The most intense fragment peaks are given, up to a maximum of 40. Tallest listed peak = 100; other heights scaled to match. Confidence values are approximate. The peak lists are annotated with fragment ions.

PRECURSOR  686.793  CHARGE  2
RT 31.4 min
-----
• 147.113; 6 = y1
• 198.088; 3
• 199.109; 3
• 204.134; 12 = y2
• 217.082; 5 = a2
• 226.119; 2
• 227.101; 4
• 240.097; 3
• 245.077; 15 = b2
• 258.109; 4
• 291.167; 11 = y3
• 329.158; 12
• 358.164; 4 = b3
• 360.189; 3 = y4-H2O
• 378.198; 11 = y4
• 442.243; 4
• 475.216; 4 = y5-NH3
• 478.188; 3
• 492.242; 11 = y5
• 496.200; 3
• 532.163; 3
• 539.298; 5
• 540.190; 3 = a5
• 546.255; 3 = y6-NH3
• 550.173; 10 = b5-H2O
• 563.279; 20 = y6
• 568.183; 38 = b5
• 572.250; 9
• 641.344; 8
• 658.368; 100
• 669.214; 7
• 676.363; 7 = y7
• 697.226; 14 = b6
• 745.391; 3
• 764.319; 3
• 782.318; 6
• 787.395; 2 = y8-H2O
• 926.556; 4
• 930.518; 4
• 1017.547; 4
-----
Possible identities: {"DELADEIANSSGK with an aluminium ion in place of three protons (+23.958 Da); the site is not settled": 0.90}
Protein's organism: Homo sapiens

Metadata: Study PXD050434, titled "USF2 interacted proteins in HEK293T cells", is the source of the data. Sample: Homo sapiens. USF2 was identified as a repressor of lysosomal genes, and this study seeks its co-repressor complex. GFP-tagged USF2 was overexpressed in HEK293T cells and pulled down with GFP-Trap beads, and the co-purified proteins were identified by LC-MS/MS. Sample details: strain: HEK293T; material: cells; genotype: overexpression of GFP-USF2; treatment: GFP-Trap pull-down (bait GFP-USF2); extract: GFP-Trap eluate. The proteins were cleaved with trypsin. Mass spectrometer Orbitrap Exploris 240, fragmentation HCD.